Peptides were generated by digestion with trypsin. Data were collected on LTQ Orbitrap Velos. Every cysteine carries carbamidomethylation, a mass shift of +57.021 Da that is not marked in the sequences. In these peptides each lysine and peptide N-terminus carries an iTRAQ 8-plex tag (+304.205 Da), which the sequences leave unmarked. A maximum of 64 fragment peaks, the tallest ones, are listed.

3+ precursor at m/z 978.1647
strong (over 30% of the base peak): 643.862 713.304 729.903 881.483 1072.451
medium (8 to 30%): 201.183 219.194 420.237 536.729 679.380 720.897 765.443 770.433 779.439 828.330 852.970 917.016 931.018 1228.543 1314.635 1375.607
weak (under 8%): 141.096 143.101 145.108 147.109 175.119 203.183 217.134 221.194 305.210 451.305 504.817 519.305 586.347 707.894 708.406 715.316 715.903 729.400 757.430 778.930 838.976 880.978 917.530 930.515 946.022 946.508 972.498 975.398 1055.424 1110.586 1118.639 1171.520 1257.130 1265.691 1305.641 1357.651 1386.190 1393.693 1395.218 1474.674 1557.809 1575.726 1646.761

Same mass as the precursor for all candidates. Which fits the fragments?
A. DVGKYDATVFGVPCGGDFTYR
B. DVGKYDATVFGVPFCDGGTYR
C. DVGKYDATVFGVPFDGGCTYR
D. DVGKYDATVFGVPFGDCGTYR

Choose C, DVGKYDATVFGVPFDGGCTYR. Matched b and y fragment ions: 22 for A, 23 for B, 25 for C and 23 for D.

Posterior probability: 99%
Peak labels: 1072.451 y(9); 881.483 b(11)^2; 643.862 b(6)^2; 713.304 y(6); 729.903 b(8)^2; 779.439 b(9)^2; 420.237 b(1); 1375.607 y(12); 1228.543 y(11); 931.018 b(12)^2; 852.970 b(10)^2; 679.380 b(7)^2; 536.729 y(9)^2; 720.897 b(8)-H2O^2; 770.433 b(9)-H2O^2; 828.330 y(7); 1646.761 y(15); 975.398 y(8); 1474.674 y(13); 519.305 b(2); 175.119 y(1); 504.817 b(4)^2; 1171.520 y(10); 1257.130 y(20)^2; 305.210 intact tag; 1055.424 y(9)-NH3; 586.347 b(5)^2; 1575.726 y(14); 1110.586 b(15)^2